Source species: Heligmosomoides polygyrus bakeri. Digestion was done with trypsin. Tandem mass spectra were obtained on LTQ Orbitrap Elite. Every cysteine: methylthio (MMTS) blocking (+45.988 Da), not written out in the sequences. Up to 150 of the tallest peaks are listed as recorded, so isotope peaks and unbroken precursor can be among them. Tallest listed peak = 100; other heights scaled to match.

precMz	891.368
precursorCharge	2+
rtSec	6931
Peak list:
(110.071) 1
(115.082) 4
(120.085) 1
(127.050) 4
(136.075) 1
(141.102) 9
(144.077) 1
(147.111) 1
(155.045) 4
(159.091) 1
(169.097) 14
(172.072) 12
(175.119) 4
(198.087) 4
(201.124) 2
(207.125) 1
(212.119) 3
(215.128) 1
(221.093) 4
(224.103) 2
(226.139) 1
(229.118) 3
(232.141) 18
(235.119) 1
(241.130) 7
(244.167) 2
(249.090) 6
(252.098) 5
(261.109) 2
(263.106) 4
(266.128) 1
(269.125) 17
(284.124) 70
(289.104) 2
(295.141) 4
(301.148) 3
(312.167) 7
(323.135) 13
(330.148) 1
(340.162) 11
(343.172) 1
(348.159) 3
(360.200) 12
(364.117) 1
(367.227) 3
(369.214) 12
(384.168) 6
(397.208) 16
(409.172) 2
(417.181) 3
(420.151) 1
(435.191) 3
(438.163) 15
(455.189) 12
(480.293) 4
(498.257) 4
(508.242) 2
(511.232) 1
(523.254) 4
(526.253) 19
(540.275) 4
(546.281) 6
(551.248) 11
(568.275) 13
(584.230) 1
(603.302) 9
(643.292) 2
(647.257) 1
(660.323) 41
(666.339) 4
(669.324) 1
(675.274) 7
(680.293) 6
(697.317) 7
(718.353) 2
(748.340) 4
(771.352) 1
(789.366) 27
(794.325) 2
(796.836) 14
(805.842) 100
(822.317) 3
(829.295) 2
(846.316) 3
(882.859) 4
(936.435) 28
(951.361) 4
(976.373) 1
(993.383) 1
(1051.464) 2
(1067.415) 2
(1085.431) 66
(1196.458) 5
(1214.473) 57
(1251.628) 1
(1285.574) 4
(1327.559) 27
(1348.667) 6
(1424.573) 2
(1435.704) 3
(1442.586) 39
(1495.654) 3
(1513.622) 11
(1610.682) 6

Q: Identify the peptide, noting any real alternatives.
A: GNPADLECFEGGWQGR
Confidence in the match: firm, 99%

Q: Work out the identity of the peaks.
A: 175.119 = y1 | 232.141 = y2 | 360.200 = y3 | 546.281 = y4 | 603.302 = y5 | 660.323 = y6 | 789.366 = y7 | 936.435 = y8 | 1085.431 = y9 | 1214.473 = y10 | 1327.559 = y11 | 1442.586 = y12 | 1513.622 = y13 | 1610.682 = y14 | 805.842 = y14²⁺ | 172.072 = b2 | 269.125 = b3 | 340.162 = b4 | 455.189 = b5 | 568.275 = b6 | 697.317 = b7 | 846.316 = b8 | 993.383 = b9 | 343.172 = y3-NH3 | 643.292 = y6-NH3 | 771.352 = y7-H2O | 1067.415 = y9-H2O | 1196.458 = y10-H2O | 1424.573 = y12-H2O | 796.836 = y14-H2O²⁺ | 155.045 = b2-NH3 | 252.098 = b3-NH3 | 323.135 = b4-NH3 | 438.163 = b5-NH3 | 551.248 = b6-NH3 | 680.293 = b7-NH3 | 829.295 = b8-NH3 | 144.077 = a2 | 241.130 = a3 | 312.167 = a4 | 669.324 = a7 | 882.859 = p-NH3²⁺ | 141.102 = internal PA-CO | 169.097 = internal PA | 201.124 = internal DL-CO | 229.118 = internal DL | 284.124 = internal PAD | 397.208 = internal PADL | 526.253 = internal PADLE | 159.091 = imm(W)
Another precursor seems to contribute: M[+15.9949]TVSPDGEDVTFDLLK, charge 2, m/z 891.93; its peaks: 147.111 = y1 | 249.090 = b2 | 348.159 = b3 | 435.191 = b4 | 1348.667 = y12 | 1435.704 = y13